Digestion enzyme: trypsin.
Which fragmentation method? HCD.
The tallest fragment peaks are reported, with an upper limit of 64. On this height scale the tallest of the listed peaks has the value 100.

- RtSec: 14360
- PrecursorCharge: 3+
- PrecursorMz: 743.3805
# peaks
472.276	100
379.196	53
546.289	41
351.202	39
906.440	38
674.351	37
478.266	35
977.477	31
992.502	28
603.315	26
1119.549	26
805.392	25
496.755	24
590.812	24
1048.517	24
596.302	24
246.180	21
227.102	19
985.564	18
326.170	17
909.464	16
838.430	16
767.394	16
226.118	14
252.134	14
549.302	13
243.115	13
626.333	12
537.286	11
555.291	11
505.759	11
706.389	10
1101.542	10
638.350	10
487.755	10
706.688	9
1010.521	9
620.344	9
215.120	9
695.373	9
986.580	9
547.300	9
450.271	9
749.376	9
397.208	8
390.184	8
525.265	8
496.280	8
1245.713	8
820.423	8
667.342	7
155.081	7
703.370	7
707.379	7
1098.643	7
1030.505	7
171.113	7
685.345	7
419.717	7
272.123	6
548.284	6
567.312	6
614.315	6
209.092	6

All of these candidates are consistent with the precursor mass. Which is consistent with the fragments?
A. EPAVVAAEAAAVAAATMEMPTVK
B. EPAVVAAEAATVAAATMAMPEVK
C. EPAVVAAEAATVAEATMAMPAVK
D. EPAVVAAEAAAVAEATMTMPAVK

Option B: EPAVVAAEAATVAAATMAMPEVK. b and y ion matches: 9 for A, 18 for B, 12 for C and 9 for D.

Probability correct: 98%
Annotation: 171.113: int(AV), 209.092: b_2-H2O, 227.102: b_2, 246.180: y_2, 272.123: int(AAE), 326.170: int(PEV), 379.196: b_4-H2O, 397.208: b_4, 472.276: y_4, 478.266: b_5-H2O, 496.280: b_5, 549.302: b_6-H2O, 567.312: b_6, 603.315: y_5, 620.344: b_7-H2O, 638.350: b_7, 674.351: y_6, 749.376: b_8-H2O, 767.394: b_8, 805.392: y_7, 820.423: b_9-H2O, 838.430: b_9, 906.440: y_8, 909.464: b_10, 977.477: y_9, 992.502: b_11-H2O, 1010.521: b_11, 1030.505: y_10-H2O, 1048.517: y_10, 1101.542: y_11-H2O, 1119.549: y_11